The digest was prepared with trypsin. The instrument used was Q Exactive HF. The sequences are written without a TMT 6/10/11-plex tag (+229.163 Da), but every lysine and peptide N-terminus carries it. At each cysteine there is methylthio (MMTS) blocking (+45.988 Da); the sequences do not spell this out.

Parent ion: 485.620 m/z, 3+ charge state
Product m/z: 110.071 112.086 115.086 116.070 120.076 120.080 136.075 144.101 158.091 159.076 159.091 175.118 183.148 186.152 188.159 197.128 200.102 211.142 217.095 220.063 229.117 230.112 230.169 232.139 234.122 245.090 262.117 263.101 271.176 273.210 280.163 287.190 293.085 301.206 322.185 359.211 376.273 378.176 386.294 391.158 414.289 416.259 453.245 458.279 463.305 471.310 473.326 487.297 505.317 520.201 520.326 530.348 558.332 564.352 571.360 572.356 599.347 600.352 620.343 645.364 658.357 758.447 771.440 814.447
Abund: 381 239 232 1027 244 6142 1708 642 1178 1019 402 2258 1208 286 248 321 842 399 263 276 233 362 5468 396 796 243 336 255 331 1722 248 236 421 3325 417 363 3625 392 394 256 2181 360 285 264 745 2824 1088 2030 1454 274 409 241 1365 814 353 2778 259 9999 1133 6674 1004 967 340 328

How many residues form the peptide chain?
It has 12 residues.

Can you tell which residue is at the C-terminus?
That is arginine (R).

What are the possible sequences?
ALGEPLSAAQLR
Conf.: 0.99
Other contenders: none close

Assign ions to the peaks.
600.352: b4
645.364: y6
230.169: intact tag
301.206: b1
471.310: b3
572.356: a4
175.118: y1
414.289: b2
487.297: y4
273.210: a1
558.332: y5
183.148: int PL-28
158.091: y1-17
159.076: int SA
758.447: y7
200.102: int AQ
211.142: int PL
386.294: a2
230.112: int SAA
416.259: y3
271.176: y2-17
112.086: Imm-R-17

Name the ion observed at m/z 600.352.
The signal at m/z 600.352 is annotated b4: the first 4 residues (ALGE), charge 1+.

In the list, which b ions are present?
b1, b2, b3 and b4.